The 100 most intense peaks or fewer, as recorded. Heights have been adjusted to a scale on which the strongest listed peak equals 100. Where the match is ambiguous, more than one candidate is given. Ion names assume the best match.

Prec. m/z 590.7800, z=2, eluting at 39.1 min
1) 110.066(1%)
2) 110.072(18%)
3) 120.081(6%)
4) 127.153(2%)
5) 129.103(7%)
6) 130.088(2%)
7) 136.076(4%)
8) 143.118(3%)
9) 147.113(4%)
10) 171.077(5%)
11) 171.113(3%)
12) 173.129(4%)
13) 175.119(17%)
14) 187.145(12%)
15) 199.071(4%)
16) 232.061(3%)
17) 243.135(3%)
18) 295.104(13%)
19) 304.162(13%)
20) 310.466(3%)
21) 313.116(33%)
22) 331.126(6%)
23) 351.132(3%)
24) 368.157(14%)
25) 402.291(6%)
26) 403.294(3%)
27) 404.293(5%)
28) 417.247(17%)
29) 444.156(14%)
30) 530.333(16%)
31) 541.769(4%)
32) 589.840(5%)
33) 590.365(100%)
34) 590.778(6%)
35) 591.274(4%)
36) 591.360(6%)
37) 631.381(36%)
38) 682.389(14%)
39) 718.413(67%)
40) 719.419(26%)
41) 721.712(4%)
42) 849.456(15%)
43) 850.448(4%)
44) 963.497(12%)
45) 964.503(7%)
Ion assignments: 175.12 y_1, 304.16 y_2, 417.25 y_3, 530.33 y_4, 631.38 y_5, 718.41 y_6, 849.46 y_7, 963.50 y_8, 331.13 b_3, 199.07 b_2-H2O, 313.12 b_3-H2O, 444.16 b_4-H2O, 243.14 int LE, 719.42 y_6 isotope, 964.50 y_8 isotope
Ranked matches:
1. ESNMSTLLER as its M+1 isotope	0.90
PTMs: none; Molecular formula: C47H82N14O19S; Calculated monoisotopic mass: 1178.5601 Da; Cleavages seen: 8 of 9; Protein: Mitotic checkpoint serine/threonine-protein kinase BUB1 beta (BUB1B, O60566); Stretches of unproven order: E1-S2

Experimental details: Sample source (organism): Homo sapiens. The enzyme used for digestion was trypsin. The data were collected using HCD fragmentation.